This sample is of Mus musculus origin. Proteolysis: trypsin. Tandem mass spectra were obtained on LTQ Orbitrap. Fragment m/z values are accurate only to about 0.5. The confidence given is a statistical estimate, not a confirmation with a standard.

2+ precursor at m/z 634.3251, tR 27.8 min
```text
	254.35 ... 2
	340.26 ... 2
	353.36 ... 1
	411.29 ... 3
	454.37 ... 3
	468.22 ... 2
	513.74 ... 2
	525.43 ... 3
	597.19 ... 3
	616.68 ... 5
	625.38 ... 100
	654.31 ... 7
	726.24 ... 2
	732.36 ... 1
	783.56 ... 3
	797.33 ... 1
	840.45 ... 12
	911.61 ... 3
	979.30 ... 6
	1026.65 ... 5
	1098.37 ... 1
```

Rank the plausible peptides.
* QLDAGEEATVTK(+6.02) [near certain, 99%]

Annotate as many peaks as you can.
254.35 = y2; 340.26 = b3-NH3; 353.36 = y3; 411.29 = b4-NH3; 454.37 = y4; 468.22 = b5-NH3; 525.43 = y5; 625.38 = precursor-H2O 2+; 726.24 = b7-NH3; 783.56 = y7; 797.33 = b8-NH3; 840.45 = y8; 911.61 = y9; 1026.65 = y10

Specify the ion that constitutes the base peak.
Ion: precursor-H2O 2+. m/z: 625.38. Corresponds to the whole peptide after loss of water.

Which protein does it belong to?
Prolyl 4-hydroxylase subunit alpha-2 (P4ha2, Q60716), residues 197 to 208.